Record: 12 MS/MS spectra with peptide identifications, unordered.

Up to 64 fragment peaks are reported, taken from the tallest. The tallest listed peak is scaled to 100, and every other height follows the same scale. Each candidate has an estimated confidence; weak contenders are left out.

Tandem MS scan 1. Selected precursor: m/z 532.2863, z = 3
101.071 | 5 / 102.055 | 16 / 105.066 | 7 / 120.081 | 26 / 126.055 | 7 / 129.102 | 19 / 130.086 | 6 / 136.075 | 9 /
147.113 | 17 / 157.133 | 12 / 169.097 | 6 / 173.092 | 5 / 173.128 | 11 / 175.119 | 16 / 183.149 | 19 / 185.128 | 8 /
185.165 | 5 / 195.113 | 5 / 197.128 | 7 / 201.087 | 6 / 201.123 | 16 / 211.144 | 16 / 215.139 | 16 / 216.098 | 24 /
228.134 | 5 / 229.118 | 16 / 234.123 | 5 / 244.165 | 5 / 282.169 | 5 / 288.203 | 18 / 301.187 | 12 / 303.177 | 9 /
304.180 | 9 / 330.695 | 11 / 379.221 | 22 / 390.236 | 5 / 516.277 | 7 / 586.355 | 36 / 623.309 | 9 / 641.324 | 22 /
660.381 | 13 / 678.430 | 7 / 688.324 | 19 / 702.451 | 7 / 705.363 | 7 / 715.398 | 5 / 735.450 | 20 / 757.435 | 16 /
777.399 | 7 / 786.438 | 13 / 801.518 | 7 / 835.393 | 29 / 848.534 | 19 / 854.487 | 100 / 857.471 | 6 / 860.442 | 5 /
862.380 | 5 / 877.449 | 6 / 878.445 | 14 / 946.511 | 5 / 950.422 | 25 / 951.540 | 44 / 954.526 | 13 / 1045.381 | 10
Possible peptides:
1. QQIAAEPAAEPVAATK (90%)
Mass error: +0.5 ppm
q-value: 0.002
Residues whose order the peaks leave open: Q1-E6, P11-V12, A13-T15
Fragment annotation: a1 at 101.071, immonium E at 102.055, y1-18 at 129.102, y1-17 at 130.086, y1 at 147.113, y3-18 at 301.187, y4 at 390.236, y6 at 586.355, b6-18 at 623.309, b6 at 641.324, y7 at 715.398, y8 at 786.438, y9 at 857.471, y10 at 954.526

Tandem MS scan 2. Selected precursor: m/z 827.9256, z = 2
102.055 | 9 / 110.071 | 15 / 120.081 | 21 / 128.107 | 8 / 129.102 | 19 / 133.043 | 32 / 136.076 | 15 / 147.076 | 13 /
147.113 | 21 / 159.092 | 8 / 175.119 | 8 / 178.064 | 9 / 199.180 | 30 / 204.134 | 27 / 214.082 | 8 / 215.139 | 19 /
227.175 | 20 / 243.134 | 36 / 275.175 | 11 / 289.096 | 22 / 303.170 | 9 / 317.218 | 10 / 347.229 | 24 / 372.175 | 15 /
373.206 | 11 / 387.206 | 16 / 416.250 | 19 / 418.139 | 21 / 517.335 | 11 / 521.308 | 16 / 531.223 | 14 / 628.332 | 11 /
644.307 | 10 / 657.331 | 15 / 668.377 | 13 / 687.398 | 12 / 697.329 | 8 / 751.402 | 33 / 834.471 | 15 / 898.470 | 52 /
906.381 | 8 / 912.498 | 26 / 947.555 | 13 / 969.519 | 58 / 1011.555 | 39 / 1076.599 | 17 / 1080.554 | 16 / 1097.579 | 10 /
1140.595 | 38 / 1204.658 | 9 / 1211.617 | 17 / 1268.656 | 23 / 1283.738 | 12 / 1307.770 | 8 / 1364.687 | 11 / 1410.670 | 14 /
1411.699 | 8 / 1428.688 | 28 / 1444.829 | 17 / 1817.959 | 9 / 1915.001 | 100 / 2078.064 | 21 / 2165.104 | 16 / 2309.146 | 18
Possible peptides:
1. LLC[Carbamidomethyl]QELFSM[Oxidation]GISLK (90%)
Mass error: -6.3 ppm
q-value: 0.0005
Residues whose order the peaks leave open: S8-M9, G10-I11, S12-L13
Fragment annotation: immonium E at 102.055, immonium F at 120.081, y1-18 at 129.102, immonium C(cam) at 133.043, y1 at 147.113, a2 at 199.180, b2 at 227.175, y3 at 347.229, b3 at 387.206, internal C[Carbamidomethyl]QE at 418.139, y5 at 517.335, internal LC[Carbamidomethyl]QE at 531.223, b5 at 644.307, y7 at 751.402, y8-64 at 834.471, y8 at 898.470, y9-64 at 947.555, y9 at 1011.555, y10-64 at 1076.599, y10 at 1140.595, y11-64 at 1204.658, y11 at 1268.656, y12-64 at 1364.687, y12-18 at 1410.670, y12 at 1428.688

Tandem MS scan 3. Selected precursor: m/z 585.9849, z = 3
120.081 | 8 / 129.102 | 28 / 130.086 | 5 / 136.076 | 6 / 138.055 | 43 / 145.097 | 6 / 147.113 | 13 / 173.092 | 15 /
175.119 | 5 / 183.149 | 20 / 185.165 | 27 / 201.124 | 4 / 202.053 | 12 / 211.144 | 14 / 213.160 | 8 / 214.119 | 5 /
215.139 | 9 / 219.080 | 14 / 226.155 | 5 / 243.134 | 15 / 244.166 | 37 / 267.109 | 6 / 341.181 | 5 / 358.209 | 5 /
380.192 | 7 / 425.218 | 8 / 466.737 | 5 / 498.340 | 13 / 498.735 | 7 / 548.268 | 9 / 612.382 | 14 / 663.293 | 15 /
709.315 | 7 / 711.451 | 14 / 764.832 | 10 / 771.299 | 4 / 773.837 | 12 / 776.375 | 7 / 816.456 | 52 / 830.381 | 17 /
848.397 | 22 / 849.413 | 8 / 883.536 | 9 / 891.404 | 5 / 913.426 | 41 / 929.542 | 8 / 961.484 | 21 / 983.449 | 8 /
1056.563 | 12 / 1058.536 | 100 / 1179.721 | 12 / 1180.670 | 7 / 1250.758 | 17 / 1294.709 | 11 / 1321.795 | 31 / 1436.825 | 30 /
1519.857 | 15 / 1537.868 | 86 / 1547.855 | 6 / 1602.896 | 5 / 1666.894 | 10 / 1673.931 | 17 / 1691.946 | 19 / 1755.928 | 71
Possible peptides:
1. AM[Oxidation]TDAAGSRPVILVNPK (99%)
Mass error: -1.2 ppm
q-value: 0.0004
Residues whose order the peaks leave open: A1-M2, G7-V14
Fragment annotation: y1-18 at 129.102, y1-17 at 130.086, y1 at 147.113, b2 at 219.080, y2-18 at 226.155, y2 at 244.166, y3-17 at 341.181, y3 at 358.209, y11 at 1179.721, y12 at 1250.758, y13 at 1321.795, y14 at 1436.825, y15-18 at 1519.857, y15 at 1537.868, y16-18 at 1666.894

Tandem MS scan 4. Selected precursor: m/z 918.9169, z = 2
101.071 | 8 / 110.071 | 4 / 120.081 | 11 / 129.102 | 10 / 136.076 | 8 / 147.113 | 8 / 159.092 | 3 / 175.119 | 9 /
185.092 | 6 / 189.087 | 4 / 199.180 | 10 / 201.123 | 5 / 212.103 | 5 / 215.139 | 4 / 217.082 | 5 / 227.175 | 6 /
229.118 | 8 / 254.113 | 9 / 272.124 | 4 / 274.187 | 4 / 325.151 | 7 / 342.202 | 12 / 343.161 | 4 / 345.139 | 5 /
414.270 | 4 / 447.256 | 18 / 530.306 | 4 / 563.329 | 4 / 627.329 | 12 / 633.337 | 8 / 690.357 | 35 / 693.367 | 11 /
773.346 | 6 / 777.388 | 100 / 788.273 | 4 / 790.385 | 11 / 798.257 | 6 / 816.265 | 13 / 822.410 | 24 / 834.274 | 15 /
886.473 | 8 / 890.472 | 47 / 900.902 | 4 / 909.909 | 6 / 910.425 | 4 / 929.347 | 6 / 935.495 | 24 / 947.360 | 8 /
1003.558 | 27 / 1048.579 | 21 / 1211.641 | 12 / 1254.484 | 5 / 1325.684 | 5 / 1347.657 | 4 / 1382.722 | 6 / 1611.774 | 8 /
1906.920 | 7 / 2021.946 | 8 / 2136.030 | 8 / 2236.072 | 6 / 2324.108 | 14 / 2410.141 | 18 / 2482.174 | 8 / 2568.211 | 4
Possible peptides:
1. DLLLQC[Carbamidomethyl]C[Carbamidomethyl]FDDAPDVR (90%)
Mass error: +0.6 ppm
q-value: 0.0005
Residues whose order the peaks leave open: D1-L2, L4-Q5, C6-D13
Fragment annotation: immonium Q at 101.071, immonium F at 120.081, y1 at 175.119, a2 at 201.123, b2 at 229.118, y2 at 274.187, b3 at 342.202, p-18^2 at 909.909, y10 at 1254.484

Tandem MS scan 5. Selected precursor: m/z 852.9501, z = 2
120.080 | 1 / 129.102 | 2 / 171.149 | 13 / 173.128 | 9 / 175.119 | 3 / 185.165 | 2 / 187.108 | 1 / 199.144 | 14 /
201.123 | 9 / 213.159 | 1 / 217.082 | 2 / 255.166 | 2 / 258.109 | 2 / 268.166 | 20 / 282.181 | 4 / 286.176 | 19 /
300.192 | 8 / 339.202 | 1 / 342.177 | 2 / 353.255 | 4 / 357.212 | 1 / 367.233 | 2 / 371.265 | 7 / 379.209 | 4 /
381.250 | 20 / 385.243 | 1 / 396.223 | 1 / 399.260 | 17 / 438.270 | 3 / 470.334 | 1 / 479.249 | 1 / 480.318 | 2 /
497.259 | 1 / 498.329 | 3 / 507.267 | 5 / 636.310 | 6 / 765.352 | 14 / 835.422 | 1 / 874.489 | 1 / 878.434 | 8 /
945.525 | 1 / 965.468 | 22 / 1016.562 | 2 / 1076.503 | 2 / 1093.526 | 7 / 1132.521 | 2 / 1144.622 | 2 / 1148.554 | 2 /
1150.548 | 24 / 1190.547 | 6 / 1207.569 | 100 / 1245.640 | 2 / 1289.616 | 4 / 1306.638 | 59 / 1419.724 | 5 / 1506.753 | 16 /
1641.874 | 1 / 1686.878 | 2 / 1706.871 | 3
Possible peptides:
1. VVSIVGGQSIEEQGFR (99%)
Mass error: +0.8 ppm
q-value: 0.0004
Residues whose order the peaks leave open: G14-F15
Fragment annotation: immonium F at 120.080, a2 at 171.149, internal SI-28 at 173.128, y1 at 175.119, internal IV-28 at 185.165, internal VS at 187.108, b2 at 199.144, internal SI at 201.123, internal IV at 213.159, internal EQ at 258.109, b3-18 at 268.166, internal VSI-18 at 282.181, b3 at 286.176, internal VSI at 300.192, internal VGGQ at 342.177, internal SIVG at 357.212, a4 at 371.265, y3 at 379.209, b4-18 at 381.250, b4 at 399.260, a5 at 470.334, b5-18 at 480.318, b5 at 498.329, y4 at 507.267, y5 at 636.310, y6 at 765.352, y7 at 878.434, y8 at 965.468, y9-17 at 1076.503, y9 at 1093.526, y10 at 1150.548, y11-17 at 1190.547, y11 at 1207.569, y12-17 at 1289.616, y12 at 1306.638, y13 at 1419.724, y14 at 1506.753

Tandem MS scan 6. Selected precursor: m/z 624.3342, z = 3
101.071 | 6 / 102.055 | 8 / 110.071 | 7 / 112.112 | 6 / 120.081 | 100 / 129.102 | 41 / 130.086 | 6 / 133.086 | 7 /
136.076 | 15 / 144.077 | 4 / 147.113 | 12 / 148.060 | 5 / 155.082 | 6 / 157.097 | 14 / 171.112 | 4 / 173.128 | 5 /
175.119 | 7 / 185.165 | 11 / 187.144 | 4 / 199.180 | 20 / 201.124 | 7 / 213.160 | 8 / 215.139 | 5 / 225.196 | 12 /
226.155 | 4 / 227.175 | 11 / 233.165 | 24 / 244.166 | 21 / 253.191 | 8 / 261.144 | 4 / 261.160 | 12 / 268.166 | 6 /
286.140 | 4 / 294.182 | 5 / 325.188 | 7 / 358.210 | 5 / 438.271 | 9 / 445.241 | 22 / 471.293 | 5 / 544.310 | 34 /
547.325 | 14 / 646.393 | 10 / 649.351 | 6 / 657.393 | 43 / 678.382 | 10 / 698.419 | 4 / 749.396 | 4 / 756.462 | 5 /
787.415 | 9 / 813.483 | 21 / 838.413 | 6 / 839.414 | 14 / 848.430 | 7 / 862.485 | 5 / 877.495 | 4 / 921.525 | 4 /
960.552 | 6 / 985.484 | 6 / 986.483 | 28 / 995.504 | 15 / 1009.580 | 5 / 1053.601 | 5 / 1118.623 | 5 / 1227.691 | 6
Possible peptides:
1. LLYDTFSAFGVIVSNPK (99%)
Mass error: -3.7 ppm
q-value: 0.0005
Residues whose order the peaks leave open: Y3-F6, S7-A8
Fragment annotation: immonium F at 120.081, y1-18 at 129.102, y1-17 at 130.086, immonium Y at 136.076, y1 at 147.113, internal GV at 157.097, internal VI-28 at 185.165, a2 at 199.180, internal VI at 213.160, y2-18 at 226.155, b2 at 227.175, y2 at 244.166, y3 at 358.210, y4 at 445.241, y5 at 544.310, y6 at 657.393, y7 at 756.462, y8 at 813.483, y9 at 960.552, y11 at 1118.623

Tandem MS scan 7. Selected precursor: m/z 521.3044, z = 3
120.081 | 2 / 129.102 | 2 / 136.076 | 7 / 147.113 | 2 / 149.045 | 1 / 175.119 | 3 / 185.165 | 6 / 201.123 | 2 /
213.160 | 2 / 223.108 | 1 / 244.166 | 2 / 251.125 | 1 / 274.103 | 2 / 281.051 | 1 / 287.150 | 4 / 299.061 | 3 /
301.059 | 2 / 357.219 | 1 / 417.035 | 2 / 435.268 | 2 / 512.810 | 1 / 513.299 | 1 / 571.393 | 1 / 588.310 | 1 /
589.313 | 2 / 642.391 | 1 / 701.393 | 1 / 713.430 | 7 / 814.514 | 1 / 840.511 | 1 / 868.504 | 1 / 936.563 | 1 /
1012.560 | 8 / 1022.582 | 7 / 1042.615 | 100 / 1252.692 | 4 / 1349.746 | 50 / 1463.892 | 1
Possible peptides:
1. IVPC[Carbamidomethyl]RPGLGGAIVPR (90%)
Mass error: -0.6 ppm
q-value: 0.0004
Residues whose order the peaks leave open: I1-V2, C4-R5, P6-P14
Fragment annotation: y1 at 175.119, a2 at 185.165, b2 at 213.160, y10 at 936.563, y12 at 1252.692, y13 at 1349.746

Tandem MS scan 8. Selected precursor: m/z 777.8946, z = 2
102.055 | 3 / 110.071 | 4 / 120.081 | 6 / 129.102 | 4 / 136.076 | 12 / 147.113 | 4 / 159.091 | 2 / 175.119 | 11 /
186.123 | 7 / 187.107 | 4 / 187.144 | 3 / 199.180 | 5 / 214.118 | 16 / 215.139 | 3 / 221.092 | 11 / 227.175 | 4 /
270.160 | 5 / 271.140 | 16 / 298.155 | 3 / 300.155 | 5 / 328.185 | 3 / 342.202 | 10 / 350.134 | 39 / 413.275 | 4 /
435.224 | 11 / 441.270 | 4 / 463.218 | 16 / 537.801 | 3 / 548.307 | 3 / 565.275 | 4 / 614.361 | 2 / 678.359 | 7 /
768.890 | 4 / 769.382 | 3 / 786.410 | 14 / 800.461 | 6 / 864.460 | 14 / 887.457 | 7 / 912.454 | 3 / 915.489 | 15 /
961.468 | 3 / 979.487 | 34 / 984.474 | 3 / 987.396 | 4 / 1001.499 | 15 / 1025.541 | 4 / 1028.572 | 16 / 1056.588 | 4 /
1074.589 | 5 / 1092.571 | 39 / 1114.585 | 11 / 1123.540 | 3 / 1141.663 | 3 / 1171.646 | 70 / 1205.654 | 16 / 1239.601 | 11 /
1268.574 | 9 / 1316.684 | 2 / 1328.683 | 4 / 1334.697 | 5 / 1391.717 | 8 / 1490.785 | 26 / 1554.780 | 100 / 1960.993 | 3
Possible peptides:
1. YGEIIDSVIM[Oxidation]KDR (99%)
Mass error: -0.8 ppm
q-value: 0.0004
Residues whose order the peaks leave open: S7-V8, M10-D12
Fragment annotation: immonium E at 102.055, immonium Y at 136.076, y1 at 175.119, b2 at 221.092, internal GEI at 300.155, internal IID at 342.202, b3 at 350.134, a4 at 435.224, b4 at 463.218, y4 at 565.275, y5-64 at 614.361, y5 at 678.359, p-18^2 at 768.890, p-17^2 at 769.382, y7-64 at 800.461, y7 at 864.460, y8-64 at 915.489, y8-18 at 961.468, y8 at 979.487, y9-64 at 1028.572, y9 at 1092.571, y10-64 at 1141.663, y10 at 1205.654, y11-18 at 1316.684, y11 at 1334.697, y12 at 1391.717, p at 1554.780

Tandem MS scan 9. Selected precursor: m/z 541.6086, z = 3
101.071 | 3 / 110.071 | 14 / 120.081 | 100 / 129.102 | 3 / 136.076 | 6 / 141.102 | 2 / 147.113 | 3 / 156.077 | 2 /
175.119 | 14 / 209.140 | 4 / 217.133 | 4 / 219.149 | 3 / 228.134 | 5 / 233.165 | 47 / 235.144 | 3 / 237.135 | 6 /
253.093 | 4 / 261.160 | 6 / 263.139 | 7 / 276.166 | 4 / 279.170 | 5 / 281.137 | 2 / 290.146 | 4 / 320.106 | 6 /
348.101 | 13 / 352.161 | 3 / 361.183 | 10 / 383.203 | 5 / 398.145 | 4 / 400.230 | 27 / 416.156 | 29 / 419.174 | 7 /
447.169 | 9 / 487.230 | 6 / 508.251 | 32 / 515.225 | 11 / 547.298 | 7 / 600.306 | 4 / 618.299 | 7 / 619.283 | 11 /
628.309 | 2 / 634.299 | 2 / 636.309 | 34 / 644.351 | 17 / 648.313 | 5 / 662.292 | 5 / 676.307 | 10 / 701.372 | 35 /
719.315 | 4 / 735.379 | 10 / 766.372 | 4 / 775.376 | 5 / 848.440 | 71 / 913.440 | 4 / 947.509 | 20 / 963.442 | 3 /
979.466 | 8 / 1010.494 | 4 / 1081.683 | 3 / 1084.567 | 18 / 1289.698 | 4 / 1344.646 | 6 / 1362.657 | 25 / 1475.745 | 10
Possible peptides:
1. FIYDHVFGPFPQR (99%)
Mass error: -0.1 ppm
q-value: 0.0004
Residues whose order the peaks leave open: P11-Q12
Fragment annotation: immonium Q at 101.071, immonium H at 110.071, immonium F at 120.081, immonium Y at 136.076, y1 at 175.119, internal HV-28 at 209.140, a2 at 233.165, internal HV at 237.135, internal DH at 253.093, b2 at 261.160, internal DHV at 352.161, y3-17 at 383.203, y3 at 400.230, internal YDH at 416.156, internal YDHV at 515.225, y4 at 547.298, y10^2 at 600.306, y5 at 644.351, a5 at 648.313, b5 at 676.307, y6 at 701.372, b6 at 775.376, y7 at 848.440, y8 at 947.509, b8 at 979.466, y9 at 1084.567, y11-18 at 1344.646, y11 at 1362.657, y12 at 1475.745

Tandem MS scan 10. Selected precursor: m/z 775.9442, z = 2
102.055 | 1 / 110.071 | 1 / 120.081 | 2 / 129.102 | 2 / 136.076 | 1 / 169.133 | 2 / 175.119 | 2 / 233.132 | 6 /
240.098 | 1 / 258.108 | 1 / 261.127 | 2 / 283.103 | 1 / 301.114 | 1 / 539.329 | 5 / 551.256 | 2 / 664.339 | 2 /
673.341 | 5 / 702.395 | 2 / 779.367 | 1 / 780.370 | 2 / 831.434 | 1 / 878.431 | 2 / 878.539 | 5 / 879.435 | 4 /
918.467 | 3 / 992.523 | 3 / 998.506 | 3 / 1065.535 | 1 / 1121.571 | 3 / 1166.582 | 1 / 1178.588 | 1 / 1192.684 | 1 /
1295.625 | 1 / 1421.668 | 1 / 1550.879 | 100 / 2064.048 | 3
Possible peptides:
1. ALVIRPLDQWPSR (90%)
Mass error: +0.6 ppm
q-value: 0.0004
Residues whose order the peaks leave open: A1-R5, P6-D8, Q9-W10, P11-S12
Fragment annotation: y1 at 175.119, y5 at 673.341, b8 at 878.539, y8 at 998.506, b10 at 1192.684, p at 1550.879

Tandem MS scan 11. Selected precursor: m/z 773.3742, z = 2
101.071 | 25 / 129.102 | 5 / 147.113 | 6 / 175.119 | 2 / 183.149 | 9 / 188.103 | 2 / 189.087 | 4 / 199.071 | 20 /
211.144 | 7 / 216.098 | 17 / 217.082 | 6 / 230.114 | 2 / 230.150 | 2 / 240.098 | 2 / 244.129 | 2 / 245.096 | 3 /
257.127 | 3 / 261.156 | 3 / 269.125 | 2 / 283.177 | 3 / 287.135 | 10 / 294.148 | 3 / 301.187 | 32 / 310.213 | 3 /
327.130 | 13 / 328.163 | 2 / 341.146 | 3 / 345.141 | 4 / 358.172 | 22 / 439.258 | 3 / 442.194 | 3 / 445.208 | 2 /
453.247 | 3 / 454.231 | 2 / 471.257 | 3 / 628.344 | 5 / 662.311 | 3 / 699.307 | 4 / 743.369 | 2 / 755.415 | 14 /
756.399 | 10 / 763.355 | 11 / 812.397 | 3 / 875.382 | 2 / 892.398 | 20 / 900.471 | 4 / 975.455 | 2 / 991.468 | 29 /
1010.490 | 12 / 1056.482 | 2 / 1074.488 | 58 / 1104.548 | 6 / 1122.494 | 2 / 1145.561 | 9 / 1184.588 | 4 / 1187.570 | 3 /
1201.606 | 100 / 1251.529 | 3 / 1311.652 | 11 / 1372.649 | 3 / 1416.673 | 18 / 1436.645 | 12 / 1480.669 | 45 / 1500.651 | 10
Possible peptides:
1. DTQPIVETNSAENK (99%)
Mass error: +1.3 ppm
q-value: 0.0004
Residues whose order the peaks leave open: D1-T2, N9-E12
Fragment annotation: immonium Q at 101.071, y1-18 at 129.102, y1 at 147.113, a2 at 189.087, b2-18 at 199.071, b2 at 217.082, y2-17 at 244.129, y2 at 261.156, internal PIV at 310.213, b3-18 at 327.130, b3 at 345.141, internal PIVE at 439.258, b4 at 442.194, y6 at 662.311, y7 at 763.355, y8-17 at 875.382, y8 at 892.398, y9 at 991.468, y10 at 1104.548, y11-17 at 1184.588, y11 at 1201.606, y12-18 at 1311.652

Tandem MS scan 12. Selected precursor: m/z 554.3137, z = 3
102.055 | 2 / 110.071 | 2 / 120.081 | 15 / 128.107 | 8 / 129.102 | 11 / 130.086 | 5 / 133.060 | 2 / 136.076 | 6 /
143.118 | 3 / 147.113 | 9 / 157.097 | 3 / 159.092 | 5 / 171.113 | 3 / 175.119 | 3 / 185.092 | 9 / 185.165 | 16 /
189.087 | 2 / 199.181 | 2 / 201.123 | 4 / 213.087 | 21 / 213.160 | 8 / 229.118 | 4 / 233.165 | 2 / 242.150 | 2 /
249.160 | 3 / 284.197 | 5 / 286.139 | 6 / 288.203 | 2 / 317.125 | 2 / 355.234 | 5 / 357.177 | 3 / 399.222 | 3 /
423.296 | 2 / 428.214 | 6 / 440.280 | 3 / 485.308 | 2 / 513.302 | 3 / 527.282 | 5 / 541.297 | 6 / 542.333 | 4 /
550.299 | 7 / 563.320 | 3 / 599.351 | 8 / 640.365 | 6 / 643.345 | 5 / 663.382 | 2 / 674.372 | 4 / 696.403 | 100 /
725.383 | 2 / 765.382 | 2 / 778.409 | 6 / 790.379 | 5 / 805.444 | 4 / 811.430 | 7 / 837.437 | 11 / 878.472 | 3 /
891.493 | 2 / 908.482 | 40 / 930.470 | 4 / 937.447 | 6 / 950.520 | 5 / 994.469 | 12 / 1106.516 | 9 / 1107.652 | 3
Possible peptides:
1. LVAAIDGLPDPGGPQLK (99%)
Mass error: -0.2 ppm
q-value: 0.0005
Residues whose order the peaks leave open: L1-V2, I5-G7, P14-L16
Fragment annotation: y1-18 at 129.102, y1-17 at 130.086, internal VA-28 at 143.118, y1 at 147.113, internal VA at 171.113, internal PD-28 at 185.092, a2 at 185.165, internal ID-28 at 201.123, internal PD at 213.087, b2 at 213.160, internal ID at 229.118, internal QL at 242.150, b3 at 284.197, internal IDG at 286.139, b4 at 355.234, internal AIDG at 357.177, internal IDGL at 399.222, y4 at 485.308, y5 at 542.333, internal PGGPQL at 550.299, y6 at 599.351, b7 at 640.365, y7 at 696.403, y8 at 811.430, y9 at 908.482

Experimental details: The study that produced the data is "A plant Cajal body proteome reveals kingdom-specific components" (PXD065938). The origin of the sample is Nicotiana benthamiana. The study isolates plant Cajal bodies from Nicotiana benthamiana leaves by fluorescence-activated nuclei and particle sorting of coilin-GFP-labelled particles and profiles them by label-free proteomics against nuclear input and negative-control samples. TurboID proximity labelling with Cajal body proteins as baits, against free TurboID, complements the isolated proteome. The deposited runs are search-engine peak list partitions, each pooling spectra from all samples of one experiment. Cleaved with trypsin. The peak lists were processed by MaxQuant, which moves fragments of known charge to their 1+ m/z.